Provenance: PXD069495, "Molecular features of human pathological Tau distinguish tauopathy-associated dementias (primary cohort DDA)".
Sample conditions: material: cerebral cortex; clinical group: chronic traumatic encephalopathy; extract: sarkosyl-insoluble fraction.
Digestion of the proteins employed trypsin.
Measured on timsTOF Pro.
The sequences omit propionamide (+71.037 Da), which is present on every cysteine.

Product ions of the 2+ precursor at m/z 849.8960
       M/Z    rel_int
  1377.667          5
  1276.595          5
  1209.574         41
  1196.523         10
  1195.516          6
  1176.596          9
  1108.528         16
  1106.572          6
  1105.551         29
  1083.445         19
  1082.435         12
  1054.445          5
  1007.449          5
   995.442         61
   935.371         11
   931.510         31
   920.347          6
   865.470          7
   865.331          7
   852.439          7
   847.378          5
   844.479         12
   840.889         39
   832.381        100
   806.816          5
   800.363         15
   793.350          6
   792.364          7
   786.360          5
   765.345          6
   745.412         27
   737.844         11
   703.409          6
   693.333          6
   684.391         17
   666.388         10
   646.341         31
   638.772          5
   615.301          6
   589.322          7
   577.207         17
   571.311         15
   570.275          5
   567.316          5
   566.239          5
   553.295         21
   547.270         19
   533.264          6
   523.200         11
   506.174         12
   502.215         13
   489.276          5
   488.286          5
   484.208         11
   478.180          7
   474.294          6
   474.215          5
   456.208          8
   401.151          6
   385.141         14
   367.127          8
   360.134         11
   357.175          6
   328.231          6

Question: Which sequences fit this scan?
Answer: QGCYACSVVVDGEVK
Match confidence: 99%

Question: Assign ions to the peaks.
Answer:
360.134 → b3
506.174 → b4-17
523.200 → b4
547.270 → y5
577.207 → b5-17
646.341 → y6
745.412 → y7
840.889 → p-18^2
844.479 → y8
931.510 → y9
1105.551 → y10
1176.596 → y11
Looks chimeric with: VTSSITIYPSDSSSPR (2+, m/z 848.93): y5 533.264, b6 589.322, y8 832.381, b8 865.470, y9 995.442, y10 1108.528, y11 1209.574